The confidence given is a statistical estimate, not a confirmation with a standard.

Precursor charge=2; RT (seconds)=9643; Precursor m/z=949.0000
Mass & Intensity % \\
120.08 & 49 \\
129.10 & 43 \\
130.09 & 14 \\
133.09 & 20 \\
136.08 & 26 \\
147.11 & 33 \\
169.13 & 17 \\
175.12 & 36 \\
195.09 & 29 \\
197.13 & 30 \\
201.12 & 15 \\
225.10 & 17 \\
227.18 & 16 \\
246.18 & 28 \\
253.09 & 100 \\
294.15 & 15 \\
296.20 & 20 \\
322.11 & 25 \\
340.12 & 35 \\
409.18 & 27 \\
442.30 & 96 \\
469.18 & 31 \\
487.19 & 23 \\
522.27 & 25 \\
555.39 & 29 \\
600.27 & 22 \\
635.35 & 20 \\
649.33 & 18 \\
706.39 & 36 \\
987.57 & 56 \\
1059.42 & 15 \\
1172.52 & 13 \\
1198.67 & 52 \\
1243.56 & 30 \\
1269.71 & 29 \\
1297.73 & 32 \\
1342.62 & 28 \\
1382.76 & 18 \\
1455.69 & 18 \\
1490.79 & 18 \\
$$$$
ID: DHSFLTNDELAVLPVVK
Match probability: 0.99
Calculated mass: 1895.9993 Da | Species: Homo sapiens | Neutral mass: 1895.985 Da | Order not shown by the fragments: D1-H2, T6-E9, P14-V15
Peak assignments: b2 = 253.09; y4 = 442.30; imm F = 120.08; y1-H2O = 129.10; b3 = 340.12; y1 = 147.11; y12 = 1297.73; b4-H2O = 469.18; int PV = 197.13; b11 = 1243.56; y5 = 555.39; y2 = 246.18; b12 = 1342.62; b3-H2O = 322.11; b4 = 487.19; b5 = 600.27; int PVV = 296.20; b13 = 1455.69; int PV-CO = 169.13; a2 = 225.10; b9 = 1059.42; y1-NH3 = 130.09; b10 = 1172.52

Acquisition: Organism of origin: Homo sapiens. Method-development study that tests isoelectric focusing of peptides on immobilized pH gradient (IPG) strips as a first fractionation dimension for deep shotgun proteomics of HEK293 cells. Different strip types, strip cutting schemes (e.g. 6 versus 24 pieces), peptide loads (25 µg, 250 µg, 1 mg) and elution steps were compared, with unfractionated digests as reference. Sample conditions: run type: fraction series; strain: HEK293; material: cells; dose: 250 µg peptide; fraction: 03. The peptides result from digestion with trypsin. Tandem mass spectra were obtained by HCD.